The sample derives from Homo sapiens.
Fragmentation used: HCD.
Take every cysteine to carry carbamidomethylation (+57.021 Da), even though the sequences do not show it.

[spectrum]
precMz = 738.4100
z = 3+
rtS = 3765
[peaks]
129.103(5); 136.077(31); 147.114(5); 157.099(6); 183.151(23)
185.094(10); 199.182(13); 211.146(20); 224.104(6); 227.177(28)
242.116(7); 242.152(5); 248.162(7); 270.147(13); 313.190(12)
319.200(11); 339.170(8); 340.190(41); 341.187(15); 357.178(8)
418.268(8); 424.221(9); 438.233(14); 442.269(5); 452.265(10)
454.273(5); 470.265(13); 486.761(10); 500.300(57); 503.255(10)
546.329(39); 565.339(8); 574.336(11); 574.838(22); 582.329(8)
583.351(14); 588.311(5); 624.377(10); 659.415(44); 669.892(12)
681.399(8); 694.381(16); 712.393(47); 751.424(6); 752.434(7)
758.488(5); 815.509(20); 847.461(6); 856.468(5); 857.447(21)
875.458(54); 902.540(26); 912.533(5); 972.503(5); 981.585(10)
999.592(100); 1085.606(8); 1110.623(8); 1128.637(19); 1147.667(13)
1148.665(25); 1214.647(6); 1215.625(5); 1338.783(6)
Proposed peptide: PATSILEYPIEPSGVLGAVATK
Certainty: firm
Molecular formula: C101H165N23O32 | Theoretical neutral mass: 2212.1991 Da | Share of listed intensity explained: 82% | Cleavages seen: 18 of 21 | Protein match: KH domain-containing RNA-binding protein QKI (QKI, Q96PU8) | Protein positions: 296-317 | Organism: Homo sapiens | Order not shown by the fragments: P1-T3, G17-A18
Identified fragments: 129.103 y1-H2O; 136.077 immonium Y; 147.114 y1; 157.099 GV internal; 183.151 PI-CO internal; 185.094 PS internal; 199.182 IL-CO internal; 211.146 PI internal; 224.104 PSG-H2O internal; 227.177 IL internal; 242.116 PSG internal; 242.152 a3; 248.162 y2; 270.147 b3; 319.200 y3; 339.170 b4-H2O; 340.190 PIE internal; 341.187 PSGV internal; 357.178 b4; 418.268 y4; 442.269 a5; 454.273 PSGVL internal; 470.265 b5; 500.300 y11 2+; 503.255 LEYP internal; 546.329 y6; 565.339 b6-H2O; 583.351 b6; 659.415 y7; 669.892 y14 2+; 694.381 b7-H2O; 712.393 b7; 751.424 y15 2+; 758.488 y8; 815.509 y9; 847.461 a8; 857.447 b8-H2O; 875.458 b8; 902.540 y10; 972.503 b9; 981.585 y11-H2O; 999.592 y11; 1085.606 b10; 1110.623 y12-H2O; 1128.637 y12; 1214.647 b11; 1338.783 y14